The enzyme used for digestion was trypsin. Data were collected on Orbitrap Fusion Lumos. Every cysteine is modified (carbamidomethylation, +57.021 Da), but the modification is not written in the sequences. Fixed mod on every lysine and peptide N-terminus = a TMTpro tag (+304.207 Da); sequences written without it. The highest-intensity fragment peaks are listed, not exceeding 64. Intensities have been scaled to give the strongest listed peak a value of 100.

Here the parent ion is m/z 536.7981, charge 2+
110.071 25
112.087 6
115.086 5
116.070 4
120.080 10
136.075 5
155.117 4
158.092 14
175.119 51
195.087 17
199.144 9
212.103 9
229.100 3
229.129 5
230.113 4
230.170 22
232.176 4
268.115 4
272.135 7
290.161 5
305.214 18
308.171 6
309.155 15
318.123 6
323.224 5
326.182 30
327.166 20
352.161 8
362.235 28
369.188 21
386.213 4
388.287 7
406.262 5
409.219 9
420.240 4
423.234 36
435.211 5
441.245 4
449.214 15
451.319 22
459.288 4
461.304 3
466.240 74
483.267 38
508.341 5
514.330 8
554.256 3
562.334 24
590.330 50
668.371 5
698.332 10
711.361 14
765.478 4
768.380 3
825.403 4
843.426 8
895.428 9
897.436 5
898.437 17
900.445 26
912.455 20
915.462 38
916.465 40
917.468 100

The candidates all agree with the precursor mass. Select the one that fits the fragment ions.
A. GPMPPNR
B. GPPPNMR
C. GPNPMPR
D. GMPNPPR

A

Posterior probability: 0.95
Matched peaks:
175.12: y1
386.21: y3
483.27: y4
711.36: y6
362.24: b1
459.29: b2
590.33: b3
158.09: y1-NH3
272.14: y2-NH3
369.19: y3-NH3
466.24: y4-NH3
562.33: a3
309.16: internal PPN
112.09: imm. R-NH3
305.21: cleaved tag